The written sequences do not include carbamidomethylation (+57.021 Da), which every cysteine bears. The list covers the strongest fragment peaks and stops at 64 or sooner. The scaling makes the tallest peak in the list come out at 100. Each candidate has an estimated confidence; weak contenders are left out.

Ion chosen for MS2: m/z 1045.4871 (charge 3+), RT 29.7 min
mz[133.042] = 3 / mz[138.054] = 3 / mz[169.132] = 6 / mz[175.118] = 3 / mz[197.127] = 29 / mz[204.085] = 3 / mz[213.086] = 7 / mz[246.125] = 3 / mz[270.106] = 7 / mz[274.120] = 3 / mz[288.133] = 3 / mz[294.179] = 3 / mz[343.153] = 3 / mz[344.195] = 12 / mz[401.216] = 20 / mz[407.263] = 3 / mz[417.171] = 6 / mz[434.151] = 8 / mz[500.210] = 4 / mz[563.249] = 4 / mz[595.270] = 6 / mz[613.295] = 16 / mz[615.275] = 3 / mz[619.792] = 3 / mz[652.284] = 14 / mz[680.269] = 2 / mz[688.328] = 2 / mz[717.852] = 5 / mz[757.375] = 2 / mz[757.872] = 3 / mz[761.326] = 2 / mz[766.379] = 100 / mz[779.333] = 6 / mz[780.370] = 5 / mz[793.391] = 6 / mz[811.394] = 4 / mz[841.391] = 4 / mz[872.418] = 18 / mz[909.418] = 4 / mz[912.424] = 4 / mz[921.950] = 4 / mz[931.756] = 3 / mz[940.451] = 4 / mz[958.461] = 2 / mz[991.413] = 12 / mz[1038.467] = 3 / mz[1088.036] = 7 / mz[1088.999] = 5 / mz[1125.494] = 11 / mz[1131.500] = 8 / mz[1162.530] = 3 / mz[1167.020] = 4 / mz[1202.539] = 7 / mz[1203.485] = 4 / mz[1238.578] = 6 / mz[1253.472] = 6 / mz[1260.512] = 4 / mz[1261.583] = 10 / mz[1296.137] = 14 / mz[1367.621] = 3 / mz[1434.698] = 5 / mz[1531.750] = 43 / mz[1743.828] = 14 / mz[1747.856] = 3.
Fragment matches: y1 = 175.12 | y5 = 652.28 | y7 = 909.42 | y8 = 1038.47 | y9 = 1125.49 | y9 2+ = 563.25 | y10 = 1238.58 | y10 2+ = 619.79 | y12 = 1434.70 | y12 2+ = 717.85 | y13 = 1531.75 | y13 2+ = 766.38 | y15 = 1743.83 | y15 2+ = 872.42 | y16 2+ = 921.95 | y19 2+ = 1089.00 | y20 2+ = 1162.53 | y22 2+ = 1261.58 | y24 2+ = 1367.62 | b2 = 197.13 | b3 = 344.20 | b4 = 401.22 | b6 = 613.30 | b8 = 811.39 | b9 = 958.46 | y13-H2O 2+ = 757.38 | y13-NH3 2+ = 757.87 | b8-H2O = 793.39 | b9-H2O = 940.45 | a2 = 169.13 | internal-PD = 213.09 | internal-GPD = 270.11 | internal-PPV = 294.18 | internal-PPVI = 407.26 | internal-FGPD = 417.17 | internal-PTFSSC = 680.27 | imm C(cam) = 133.04
Match: (+26.02)-IGFGPDPTFSSCVPDPPVISEEKGPCYR [90%]
Error: -4.2 ppm | Intensity explained: 75% | Bonds covered: 16 of 27 | Protein: Latent-transforming growth factor beta-binding protein 1 (LTBP1, Q14766) | Position in protein: 654-681 | Taxon: Homo sapiens | Precursor neutral mass: 3133.439 Da | Order not shown by the fragments: I1-G2, P5-D6, P7-T8, S10-C12, P14-D15, P17-V18, E22-K23, G24-Y27

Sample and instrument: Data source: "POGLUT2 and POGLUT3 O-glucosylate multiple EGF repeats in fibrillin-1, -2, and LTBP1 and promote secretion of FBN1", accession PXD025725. The sample was obtained from Homo sapiens. Sample details: strain: HEK293T; material: recombinant protein purified from conditioned medium; genotype: wild type; protein: LTBP1. For digestion, trypsin was used. Instrument used: Q Exactive. Fragmentation used: HCD.